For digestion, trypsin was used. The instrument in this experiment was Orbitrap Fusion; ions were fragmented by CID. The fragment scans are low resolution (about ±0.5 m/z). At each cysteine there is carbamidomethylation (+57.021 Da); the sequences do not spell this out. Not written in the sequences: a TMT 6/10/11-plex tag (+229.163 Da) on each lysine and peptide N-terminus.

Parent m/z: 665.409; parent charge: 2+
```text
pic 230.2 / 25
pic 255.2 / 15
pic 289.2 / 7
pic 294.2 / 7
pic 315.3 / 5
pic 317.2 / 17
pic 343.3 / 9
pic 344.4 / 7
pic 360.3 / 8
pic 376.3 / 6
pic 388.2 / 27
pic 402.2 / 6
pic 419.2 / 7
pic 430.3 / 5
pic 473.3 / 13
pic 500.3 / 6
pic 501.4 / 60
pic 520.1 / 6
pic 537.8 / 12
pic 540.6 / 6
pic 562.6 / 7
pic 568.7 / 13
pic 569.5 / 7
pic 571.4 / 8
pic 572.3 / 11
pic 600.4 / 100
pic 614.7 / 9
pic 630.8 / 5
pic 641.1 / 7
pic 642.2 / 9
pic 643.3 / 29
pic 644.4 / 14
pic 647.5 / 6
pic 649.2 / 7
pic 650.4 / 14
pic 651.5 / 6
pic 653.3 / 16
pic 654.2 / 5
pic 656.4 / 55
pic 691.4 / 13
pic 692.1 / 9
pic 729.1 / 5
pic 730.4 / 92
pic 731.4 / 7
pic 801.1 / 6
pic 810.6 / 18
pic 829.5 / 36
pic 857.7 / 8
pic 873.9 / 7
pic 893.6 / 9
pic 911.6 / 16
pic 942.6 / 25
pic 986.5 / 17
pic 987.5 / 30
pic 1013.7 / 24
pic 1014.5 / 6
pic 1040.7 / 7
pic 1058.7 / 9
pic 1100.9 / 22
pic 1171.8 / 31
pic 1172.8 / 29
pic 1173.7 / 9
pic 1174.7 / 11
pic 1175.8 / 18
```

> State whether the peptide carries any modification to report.
Nope.

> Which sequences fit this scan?
SALVPITFPR
How sure: secure
Other possibilities: none in contention

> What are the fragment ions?
* 600.4 = b4
* 730.4 = y6
* 501.4 = b3
* 656.4 = precursor-H2O++
* 829.5 = y7
* 388.2 = b2
* 942.6 = y8
* 1013.7 = y9
* 810.6 = b6
* 317.2 = b1
* 911.6 = b7
* 255.2 = y2-NH3
* 473.3 = a3
* 893.6 = b7-H2O
* 1058.7 = b8
* 360.3 = a2
* 731.4 = y6 isotope
* 419.2 = y3
* 289.2 = a1
* 1040.7 = b8-H2O
* 520.1 = y4
* 402.2 = y3-NH3
* 1014.5 = y9 isotope

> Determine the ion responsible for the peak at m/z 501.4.
The identity of the m/z 501.4 peak is b3: the first 3 residues (SAL), charge 1+.